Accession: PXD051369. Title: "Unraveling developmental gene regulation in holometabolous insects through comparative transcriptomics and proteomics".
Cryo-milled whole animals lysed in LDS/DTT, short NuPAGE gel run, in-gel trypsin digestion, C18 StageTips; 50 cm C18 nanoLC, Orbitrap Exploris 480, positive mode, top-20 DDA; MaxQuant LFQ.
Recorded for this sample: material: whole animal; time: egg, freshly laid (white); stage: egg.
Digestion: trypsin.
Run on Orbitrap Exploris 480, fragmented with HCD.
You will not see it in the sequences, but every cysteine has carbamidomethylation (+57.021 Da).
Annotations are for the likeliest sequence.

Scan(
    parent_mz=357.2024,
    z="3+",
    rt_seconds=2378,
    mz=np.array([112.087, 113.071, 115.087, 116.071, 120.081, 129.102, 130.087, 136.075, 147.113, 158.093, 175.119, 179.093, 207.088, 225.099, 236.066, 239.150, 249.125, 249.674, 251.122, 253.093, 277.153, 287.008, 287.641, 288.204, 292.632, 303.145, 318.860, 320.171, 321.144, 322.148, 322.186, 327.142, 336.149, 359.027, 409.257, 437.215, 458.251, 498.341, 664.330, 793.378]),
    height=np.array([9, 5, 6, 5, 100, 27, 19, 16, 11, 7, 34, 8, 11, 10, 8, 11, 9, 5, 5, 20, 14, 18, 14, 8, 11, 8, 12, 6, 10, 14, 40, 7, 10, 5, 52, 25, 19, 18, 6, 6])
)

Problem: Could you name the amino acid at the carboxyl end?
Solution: It is arginine (R).

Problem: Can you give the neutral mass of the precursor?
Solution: Taking the proton mass 1.00728 off the m/z and then multiplying by 3 gives 1068.585 Da.

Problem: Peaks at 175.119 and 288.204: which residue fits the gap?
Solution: It works out to 113.085, which fits leucine or isoleucine (L/I) (residue mass 113.084).

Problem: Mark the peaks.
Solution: 112.087 [imm(R-NH3)]; 136.075 [imm(Y)]; 158.093 [y_1-NH3]; 175.119 [y_1]; 225.099 [a_2]; 249.674 [y_4 2+]; 253.093 [b_2]; 288.204 [y_2]; 318.860 [y_7 3+]; 409.257 [y_6 2+]; 498.341 [y_4]

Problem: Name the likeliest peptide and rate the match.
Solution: DHYRPLLR
Conf.: secure